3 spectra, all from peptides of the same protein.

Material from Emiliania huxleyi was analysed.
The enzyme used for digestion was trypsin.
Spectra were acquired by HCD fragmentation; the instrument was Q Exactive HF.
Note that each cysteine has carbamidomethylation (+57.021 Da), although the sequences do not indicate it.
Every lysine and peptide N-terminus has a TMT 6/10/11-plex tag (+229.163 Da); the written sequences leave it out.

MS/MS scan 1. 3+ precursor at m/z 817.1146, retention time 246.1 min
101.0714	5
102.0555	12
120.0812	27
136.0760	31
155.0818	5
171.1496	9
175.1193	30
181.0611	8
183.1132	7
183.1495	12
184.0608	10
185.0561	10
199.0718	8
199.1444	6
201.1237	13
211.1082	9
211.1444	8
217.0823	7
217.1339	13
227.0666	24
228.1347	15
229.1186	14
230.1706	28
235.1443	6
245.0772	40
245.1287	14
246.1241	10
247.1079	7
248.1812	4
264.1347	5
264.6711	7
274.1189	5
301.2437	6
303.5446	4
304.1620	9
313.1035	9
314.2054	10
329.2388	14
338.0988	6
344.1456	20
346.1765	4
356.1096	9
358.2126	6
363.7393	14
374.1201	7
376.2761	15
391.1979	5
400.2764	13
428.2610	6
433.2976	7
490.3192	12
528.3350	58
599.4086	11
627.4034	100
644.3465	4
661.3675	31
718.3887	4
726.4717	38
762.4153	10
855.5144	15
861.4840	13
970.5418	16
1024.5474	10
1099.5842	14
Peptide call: VAQVVEDEVVQYVTPFIER (confidence 0.99)
Matched peaks: b4 (627.4034), b3 (528.3350), int(ED) (245.0772), b5 (726.4717), y5 (661.3675), imm(Y) (136.0760), y1 (175.1193), intact tag (230.1706), imm(F) (120.0812), int(ED-H2O) (227.0666), int(VED) (344.1456), b7 (970.5418), int(QV) (228.1347), b6 (855.5144), b8 (1099.5842), int(VE) (229.1186), int(PF) (245.1287), b1 (329.2388), y7 (861.4840), int(VT) (201.1237), int(PF-CO) (217.1339), b2 (400.2764), imm(E) (102.0555), a4 (599.4086), y6 (762.4153), y8 (1024.5474), int(EDE-H2O) (356.1096), int(VV-CO) (171.1496), y2 (304.1620), int(VE-H2O) (211.1082), int(EDE) (374.1201), int(VT-H2O) (183.1132), int(ED-CO) (217.0823), int(PFI) (358.2126), a1 (301.2437), int(VV) (199.1444), int(VQY) (391.1979), imm(Q) (101.0714), y5-NH3 (644.3465), int(TPF) (346.1765)

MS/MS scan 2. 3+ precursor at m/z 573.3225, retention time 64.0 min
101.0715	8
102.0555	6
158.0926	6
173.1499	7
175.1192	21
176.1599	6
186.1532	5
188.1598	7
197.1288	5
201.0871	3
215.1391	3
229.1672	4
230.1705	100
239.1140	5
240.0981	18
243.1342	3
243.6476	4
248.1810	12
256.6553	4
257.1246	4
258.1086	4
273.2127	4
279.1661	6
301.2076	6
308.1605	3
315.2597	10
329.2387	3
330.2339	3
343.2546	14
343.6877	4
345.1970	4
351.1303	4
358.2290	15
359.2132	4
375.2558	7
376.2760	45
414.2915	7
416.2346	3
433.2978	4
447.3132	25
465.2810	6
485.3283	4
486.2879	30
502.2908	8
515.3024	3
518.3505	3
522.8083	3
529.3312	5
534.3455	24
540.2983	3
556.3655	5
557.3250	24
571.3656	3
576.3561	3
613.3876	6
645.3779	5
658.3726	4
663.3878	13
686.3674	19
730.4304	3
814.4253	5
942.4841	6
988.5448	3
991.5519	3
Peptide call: QQAEQQLESAK (confidence 0.99)
Matched peaks: intact tag (230.1705), y1 (376.2760), b2 (486.2879), y2 (447.3132), y3 (534.3455), b3 (557.3250), b4 (686.3674), b1 (358.2290), y4 (663.3878), imm(Q) (101.0715), b6 (942.4841), imm(E) (102.0555), y4-H2O (645.3779), a3 (529.3312), b5 (814.4253), a4 (658.3726), a1 (330.2339), b3-NH3 (540.2983)

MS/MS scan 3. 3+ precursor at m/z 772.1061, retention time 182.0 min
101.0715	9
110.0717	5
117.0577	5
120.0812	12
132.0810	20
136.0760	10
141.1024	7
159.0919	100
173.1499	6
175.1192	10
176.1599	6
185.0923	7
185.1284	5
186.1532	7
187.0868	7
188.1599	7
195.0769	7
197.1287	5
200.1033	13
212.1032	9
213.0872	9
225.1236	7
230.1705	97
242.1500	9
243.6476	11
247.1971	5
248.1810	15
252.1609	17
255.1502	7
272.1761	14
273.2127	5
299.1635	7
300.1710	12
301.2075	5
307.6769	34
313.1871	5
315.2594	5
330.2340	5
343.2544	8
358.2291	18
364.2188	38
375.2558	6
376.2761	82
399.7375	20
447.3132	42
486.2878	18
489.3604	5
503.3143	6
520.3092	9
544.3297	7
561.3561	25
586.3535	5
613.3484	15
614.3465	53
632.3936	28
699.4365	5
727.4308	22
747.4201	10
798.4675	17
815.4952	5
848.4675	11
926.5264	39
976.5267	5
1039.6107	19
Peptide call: QQQLAQLWLQTDANAK (confidence 0.99)
Matched peaks: imm(W) (159.0919), intact tag (230.1705), y1 (376.2761), b3 (614.3465), y2 (447.3132), b6 (926.5264), y4 (632.3936), y3 (561.3561), b4 (727.4308), b7 (1039.6107), b1 (358.2291), b2 (486.2878), b5 (798.4675), int(LW-CO) (272.1761), int(AQ) (200.1033), int(LW) (300.1710), y6 (848.4675), y5 (747.4201), imm(Q) (101.0715), int(QL) (242.1500), y3-NH3 (544.3297), a3 (586.3535), a1 (330.2340), a4 (699.4365), int(QLA) (313.1871), y7 (976.5267), int(LA) (185.1284)

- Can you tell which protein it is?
  Importin N-terminal domain-containing protein (EMIHUDRAFT_415245, R1D9K0).

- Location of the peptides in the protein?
  QQAEQQLESAK (19-29), QQQLAQLWLQTDANAK (97-112), VAQVVEDEVVQYVTPFIER (381-399).

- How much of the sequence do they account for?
  5% coverage, from 46 of 897 residues.